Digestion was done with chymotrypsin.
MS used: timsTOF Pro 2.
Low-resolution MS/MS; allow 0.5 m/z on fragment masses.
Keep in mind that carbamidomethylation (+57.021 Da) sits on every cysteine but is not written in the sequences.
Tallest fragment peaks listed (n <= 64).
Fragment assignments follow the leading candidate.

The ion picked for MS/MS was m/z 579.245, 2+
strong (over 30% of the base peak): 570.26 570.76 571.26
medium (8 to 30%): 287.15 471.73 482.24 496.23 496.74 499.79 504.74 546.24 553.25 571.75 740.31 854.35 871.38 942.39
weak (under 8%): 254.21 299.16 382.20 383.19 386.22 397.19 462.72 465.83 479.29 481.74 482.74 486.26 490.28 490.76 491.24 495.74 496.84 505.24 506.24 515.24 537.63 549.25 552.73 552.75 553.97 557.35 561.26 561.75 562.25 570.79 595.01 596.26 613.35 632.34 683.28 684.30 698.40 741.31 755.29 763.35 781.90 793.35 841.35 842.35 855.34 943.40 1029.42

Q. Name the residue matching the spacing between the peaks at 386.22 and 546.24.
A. The distance between the peaks is 160.02, which fits the residue mass of cysteine (C) with carbamidomethylation, 160.03.

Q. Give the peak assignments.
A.
287.15,y2
386.22,y3
546.24,y4
683.28,y5
740.31,y6
841.35,y7
942.39,y8
471.73,y8++
1029.42,y9
515.24,y9++
871.38,b8
504.74,b9++
299.16,b3-H2O
755.29,b7-NH3
854.35,b8-NH3
570.26,precursor-H2O++
842.35,y7 13C
855.34,b8-NH3 13C
943.40,y8 13C

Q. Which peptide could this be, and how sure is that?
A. {"QSTTGHCVHM": "99%"}

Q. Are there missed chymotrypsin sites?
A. None.

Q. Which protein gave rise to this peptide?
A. Heterogeneous nuclear ribonucleoprotein H (HNRNPH1, P31943), residues 284 to 293; it is shared, with other genes numbering 2.